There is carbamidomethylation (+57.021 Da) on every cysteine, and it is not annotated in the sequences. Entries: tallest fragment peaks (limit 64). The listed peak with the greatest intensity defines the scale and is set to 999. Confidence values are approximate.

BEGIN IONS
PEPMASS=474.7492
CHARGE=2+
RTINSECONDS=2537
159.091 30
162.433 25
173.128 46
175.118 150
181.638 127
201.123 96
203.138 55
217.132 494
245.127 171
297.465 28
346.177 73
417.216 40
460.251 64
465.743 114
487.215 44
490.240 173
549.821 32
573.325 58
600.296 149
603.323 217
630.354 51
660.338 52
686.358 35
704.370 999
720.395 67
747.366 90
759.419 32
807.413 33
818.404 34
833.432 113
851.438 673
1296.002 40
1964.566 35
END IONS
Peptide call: PFTLWER
Conf.: secure, 99%
Mods: none
Monoisotopic mass: 947.4865 Da
Precursor mass error: -2.8 ppm
Explained intensity: 74%
Bond coverage: 5 of 6
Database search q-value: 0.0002
Taxon: Saccharomyces cerevisiae
Residues the ladder does not order: W5-E6
Ions assigned: {"y5": 704.370, "y6": 851.438, "a2": 217.132, "y4": 603.323, "y3": 490.240, "b2": 245.127, "y1": 175.118, "precursor-H2O++": 465.743, "y6-H2O": 833.432, "b3": 346.177, "y6-H2O++": 417.216, "y5-H2O": 686.358, "immonium W": 159.091}

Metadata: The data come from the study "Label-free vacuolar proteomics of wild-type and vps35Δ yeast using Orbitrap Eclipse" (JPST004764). The biological source of the sample is Saccharomyces cerevisiae. Recorded for this sample: strain: BY4741; material: isolated vacuoles; genotype: vps35 deletion; time: stationary phase. Protease for the digest: trypsin. Tandem mass spectra were obtained on Orbitrap Eclipse by means of HCD fragmentation.